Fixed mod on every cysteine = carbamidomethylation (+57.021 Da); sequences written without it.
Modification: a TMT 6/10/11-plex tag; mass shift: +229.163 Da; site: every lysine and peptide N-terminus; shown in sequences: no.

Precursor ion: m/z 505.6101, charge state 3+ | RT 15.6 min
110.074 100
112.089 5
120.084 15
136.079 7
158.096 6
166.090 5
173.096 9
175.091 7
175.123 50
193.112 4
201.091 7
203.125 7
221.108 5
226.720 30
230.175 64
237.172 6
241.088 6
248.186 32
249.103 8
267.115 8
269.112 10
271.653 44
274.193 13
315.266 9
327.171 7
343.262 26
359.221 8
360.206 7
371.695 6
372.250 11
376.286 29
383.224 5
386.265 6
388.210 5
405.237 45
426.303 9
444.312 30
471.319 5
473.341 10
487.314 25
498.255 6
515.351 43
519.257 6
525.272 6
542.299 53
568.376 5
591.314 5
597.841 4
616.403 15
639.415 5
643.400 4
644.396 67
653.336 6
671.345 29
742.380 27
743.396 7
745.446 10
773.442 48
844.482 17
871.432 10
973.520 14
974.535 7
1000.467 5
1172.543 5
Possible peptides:
  ITAEEAEHMVR: 99%
Mods: only the fixed ones | Share of listed intensity explained: 76% | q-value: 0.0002 | Measured neutral mass: 1513.808 Da | Stretches of unproven order: none
Ions assigned: 110.074 immonium H, 112.089 immonium R-NH3, 158.096 y1-NH3, 173.096 int. TA, 175.123 y1, 201.091 int. AE, 203.125 y3 2+, 230.175 tag ion, 249.103 int. EH-H2O, 267.115 int. EH, 269.112 int. HM, 271.653 y4 2+, 274.193 y2, 315.266 a1, 327.171 y5-H2O 2+, 343.262 b1, 371.695 y6 2+, 388.210 y3-NH3, 405.237 y3, 426.303 b2-H2O, 444.312 b2, 515.351 b3, 525.272 y4-NH3, 542.299 y4, 616.403 a4, 644.396 b4, 653.336 y5-H2O, 671.345 y5, 742.380 y6, 743.396 y6 iso1, 745.446 a5, 773.442 b5, 844.482 b6, 871.432 y7, 973.520 b7, 974.535 b7 iso1, 1000.467 y8

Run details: Species: Arabidopsis thaliana. Conditions of this sample: material: whole seedlings. Digested with trypsin. Instrument: Q Exactive (fragmentation by HCD).